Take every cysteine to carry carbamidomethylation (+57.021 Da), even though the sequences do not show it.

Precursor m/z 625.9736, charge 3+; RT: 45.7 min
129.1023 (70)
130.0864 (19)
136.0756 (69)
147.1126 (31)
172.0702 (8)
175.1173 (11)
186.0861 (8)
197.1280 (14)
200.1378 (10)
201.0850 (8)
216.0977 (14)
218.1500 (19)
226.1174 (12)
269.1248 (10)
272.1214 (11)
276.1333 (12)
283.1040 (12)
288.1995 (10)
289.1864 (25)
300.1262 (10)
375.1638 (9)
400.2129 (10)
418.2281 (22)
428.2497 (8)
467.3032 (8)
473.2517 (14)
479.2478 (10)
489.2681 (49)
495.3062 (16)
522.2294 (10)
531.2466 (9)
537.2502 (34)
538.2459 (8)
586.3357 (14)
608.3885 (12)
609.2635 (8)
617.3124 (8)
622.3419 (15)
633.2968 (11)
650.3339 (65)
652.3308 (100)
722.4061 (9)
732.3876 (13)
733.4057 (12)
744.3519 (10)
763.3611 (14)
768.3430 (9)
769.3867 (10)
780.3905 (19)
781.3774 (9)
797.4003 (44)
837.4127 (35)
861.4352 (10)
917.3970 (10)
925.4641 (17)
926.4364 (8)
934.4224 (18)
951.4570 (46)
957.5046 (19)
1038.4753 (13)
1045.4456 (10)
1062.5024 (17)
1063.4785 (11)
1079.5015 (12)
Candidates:
#1 KFNM[+15.9949]LFQNGQYAEAAK, probability 99%
Formula: C84H126N22O25S; Monoisotopic mass: 1874.8985 Da; Error: +0.2 ppm; Bond coverage: 12 of 15; Source protein: Clathrin heavy chain (100114717, A0A7M7LK07); Location: 367-382; Stretches of unproven order: K1-M4
What each peak is: 147.1126 (y1) | 218.1500 (y2) | 289.1864 (y3) | 418.2281 (y4) | 489.2681 (y5) | 652.3308 (y6) | 780.3905 (y7) | 837.4127 (y8) | 951.4570 (y9) | 1079.5015 (y10) | 537.2502 (b4) | 269.1248 (b4^2) | 650.3339 (b5) | 797.4003 (b6) | 925.4641 (b7) | 129.1023 (y1-H2O) | 130.0864 (y1-NH3) | 200.1378 (y2-H2O) | 400.2129 (y4-H2O) | 763.3611 (y7-NH3) | 934.4224 (y9-NH3) | 1062.5024 (y10-NH3) | 531.2466 (y10-H2O^2) | 473.2517 (b4-CH4SO) | 586.3357 (b5-CH4SO) | 633.2968 (b5-NH3) | 733.4057 (b6-CH4SO) | 622.3419 (a5) | 172.0702 (int(NG)) | 186.0861 (int(GQ)) | 201.0850 (int(AE)) | 276.1333 (int(FQ)) | 136.0756 (imm Y)

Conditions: Species: Nasonia vitripennis. Proteolysis was carried out with trypsin. Spectra from Q Exactive HF.